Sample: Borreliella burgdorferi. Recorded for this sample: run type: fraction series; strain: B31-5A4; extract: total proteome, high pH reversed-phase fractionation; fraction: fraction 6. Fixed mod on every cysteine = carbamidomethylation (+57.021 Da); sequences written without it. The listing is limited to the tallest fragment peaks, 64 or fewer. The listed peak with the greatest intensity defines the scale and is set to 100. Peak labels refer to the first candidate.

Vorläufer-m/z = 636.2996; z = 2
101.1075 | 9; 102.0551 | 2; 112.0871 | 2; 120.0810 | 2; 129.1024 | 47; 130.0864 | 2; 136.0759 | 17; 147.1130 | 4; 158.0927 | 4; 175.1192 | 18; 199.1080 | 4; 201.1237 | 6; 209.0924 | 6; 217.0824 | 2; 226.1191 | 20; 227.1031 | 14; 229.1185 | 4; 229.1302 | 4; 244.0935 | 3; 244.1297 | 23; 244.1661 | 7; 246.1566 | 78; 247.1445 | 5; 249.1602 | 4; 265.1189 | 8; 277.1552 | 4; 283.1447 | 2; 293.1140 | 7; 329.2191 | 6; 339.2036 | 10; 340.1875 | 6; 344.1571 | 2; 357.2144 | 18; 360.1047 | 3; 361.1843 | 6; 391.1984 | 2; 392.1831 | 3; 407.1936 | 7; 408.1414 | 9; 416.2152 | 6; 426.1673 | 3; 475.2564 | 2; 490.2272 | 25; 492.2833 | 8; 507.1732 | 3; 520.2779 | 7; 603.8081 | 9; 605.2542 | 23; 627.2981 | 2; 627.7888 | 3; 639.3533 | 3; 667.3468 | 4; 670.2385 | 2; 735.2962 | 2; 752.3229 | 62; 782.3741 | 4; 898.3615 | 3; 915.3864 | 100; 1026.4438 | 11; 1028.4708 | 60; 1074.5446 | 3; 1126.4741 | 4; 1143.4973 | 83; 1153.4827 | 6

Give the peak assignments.
175.1192 is y1 +R, 246.1566 is y2 +A, 361.1843 is y3 +D, 490.2272 is y4 +E, 605.2542 is y5 +N[Deamidated], 752.3229 is y6 +F, 915.3864 is y7 +Y, 1028.4708 is y8 +I, 1143.4973 is y9 +D, 244.1297 is b2 +KD, 357.2144 is b3 +I, 520.2779 is b4 +Y, 667.3468 is b5 +F, 782.3741 is b6 +N[Deamidated], 1026.4438 is b8 +ED, 158.0927 is y1-NH3, 229.1302 is y2-NH3, 344.1571 is y3-NH3, 735.2962 is y6-NH3, 898.3615 is y7-NH3, 1126.4741 is y9-NH3, 226.1191 is b2-H2O, 227.1031 is b2-NH3, 339.2036 is b3-H2O, 340.1875 is b3-NH3, 101.1075 is a1, 329.2191 is a3, 492.2833 is a4, 639.3533 is a5, 627.2981 is p-H2O^2, 627.7888 is p-NH3^2, 201.1237 is DI-CO internal, 229.1185 is DI internal, 249.1602 is IY-CO internal, 277.1552 is IY internal, 360.1047 is N[Deamidated]ED internal, 392.1831 is DIY internal, 426.1673 is YFN[Deamidated] internal, 507.1732 is FN[Deamidated]ED internal, 102.0551 is imm. E, 112.0871 is imm. R-NH3, 120.0810 is imm. F, 136.0759 is imm. Y

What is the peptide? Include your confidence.
  KDIYFN[Deamidated]EDAR (almost certain, 99%)